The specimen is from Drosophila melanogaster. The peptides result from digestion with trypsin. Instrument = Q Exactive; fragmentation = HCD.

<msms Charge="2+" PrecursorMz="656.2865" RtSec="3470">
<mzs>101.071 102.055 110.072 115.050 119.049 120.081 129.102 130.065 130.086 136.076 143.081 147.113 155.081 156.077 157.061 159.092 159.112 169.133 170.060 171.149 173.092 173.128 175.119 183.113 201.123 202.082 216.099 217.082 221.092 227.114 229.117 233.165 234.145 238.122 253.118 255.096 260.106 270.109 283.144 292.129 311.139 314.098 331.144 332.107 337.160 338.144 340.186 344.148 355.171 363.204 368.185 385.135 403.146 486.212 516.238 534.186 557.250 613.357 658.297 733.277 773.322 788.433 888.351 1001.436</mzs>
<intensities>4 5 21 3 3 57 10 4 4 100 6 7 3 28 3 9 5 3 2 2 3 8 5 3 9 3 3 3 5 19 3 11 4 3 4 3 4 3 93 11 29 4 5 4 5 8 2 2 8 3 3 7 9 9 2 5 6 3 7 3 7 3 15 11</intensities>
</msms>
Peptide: YFIDDTAMQAH [99%]
Chemical formula: C58H82N14O19S
Error: -1.3 ppm
Matched intensity: 74%
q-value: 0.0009
Protein match: Zinc finger protein 593 homolog (CG3224, Q9W3Y0)
Location: 67-77
Protein's organism: Drosophila melanogaster
Peptide ends: one end was not made by the enzyme
Stretches of unproven order: Y1-F2
Matched peaks: 136.076: imm Y, 283.144: a2, 120.081: imm F, 311.139: b2, 156.077: y1, 110.072: imm H, 227.114: y2, 888.351: y8, 1001.436: y9, 403.146: internal DDTA, 201.123: internal ID-CO, 486.212: y4, 338.144: y3-NH3, 355.171: y3, 658.297: y6, 773.322: y7, 557.250: y5, 331.144: internal AMQ, 337.160: y3-H2O, 314.098: internal DDT-H2O, 332.107: internal DDT, 260.106: internal MQ, 101.071: imm Q, 229.117: internal ID, 155.081: internal TA-H2O, 217.082: internal DT, 173.092: internal TA